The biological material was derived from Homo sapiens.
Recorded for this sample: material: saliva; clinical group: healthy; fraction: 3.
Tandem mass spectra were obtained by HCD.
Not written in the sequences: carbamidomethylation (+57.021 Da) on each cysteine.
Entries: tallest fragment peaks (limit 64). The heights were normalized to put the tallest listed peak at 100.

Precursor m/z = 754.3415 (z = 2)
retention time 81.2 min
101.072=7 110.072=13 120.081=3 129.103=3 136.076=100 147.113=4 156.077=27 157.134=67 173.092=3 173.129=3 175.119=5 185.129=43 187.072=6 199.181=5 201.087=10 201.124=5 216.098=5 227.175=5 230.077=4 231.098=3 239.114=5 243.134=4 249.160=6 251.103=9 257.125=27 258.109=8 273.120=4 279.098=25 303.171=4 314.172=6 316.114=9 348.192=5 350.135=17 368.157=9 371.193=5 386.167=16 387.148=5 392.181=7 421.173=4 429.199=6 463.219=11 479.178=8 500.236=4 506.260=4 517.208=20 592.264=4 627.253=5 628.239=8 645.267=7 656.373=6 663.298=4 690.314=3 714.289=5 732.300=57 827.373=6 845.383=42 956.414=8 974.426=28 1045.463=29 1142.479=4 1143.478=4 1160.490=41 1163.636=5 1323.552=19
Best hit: ALYDAELSQMQ[+0.9840]TH
How sure: 99%
Modified residues: deamidation on Q11
Chemical formula: C64H98N16O24S
Error: +1.6 ppm
Share of listed intensity explained: 89%
Residues whose order the peaks leave open: A1-L2
Labelled peaks: [(101.072, "imm(Q)"), (110.072, "imm(H)"), (136.076, "imm(Y)"), (156.077, "y1"), (157.134, "a2"), (173.092, "internal AE-28"), (173.129, "internal LS-28"), (185.129, "b2"), (187.072, "internal DA"), (201.087, "internal AE"), (201.124, "internal LS"), (216.098, "internal SQ"), (231.098, "internal Q[+0.9840]T"), (239.114, "y2-18"), (243.134, "internal EL"), (251.103, "internal YD-28"), (257.125, "y2"), (279.098, "internal YD"), (314.172, "internal AEL"), (316.114, "internal DAE"), (348.192, "b3"), (350.135, "internal YDA"), (368.157, "y3-18"), (386.167, "y3"), (392.181, "internal LYD"), (429.199, "internal DAEL"), (463.219, "b4"), (479.178, "internal YDAE"), (517.208, "y4"), (627.253, "y5-18"), (628.239, "y5-17"), (645.267, "y5"), (663.298, "b6"), (714.289, "y6-18"), (732.300, "y6"), (827.373, "y7-18"), (845.383, "y7"), (956.414, "y8-18"), (974.426, "y8"), (1045.463, "y9"), (1142.479, "y10-18"), (1143.478, "y10-18+i"), (1160.490, "y10"), (1323.552, "y11")]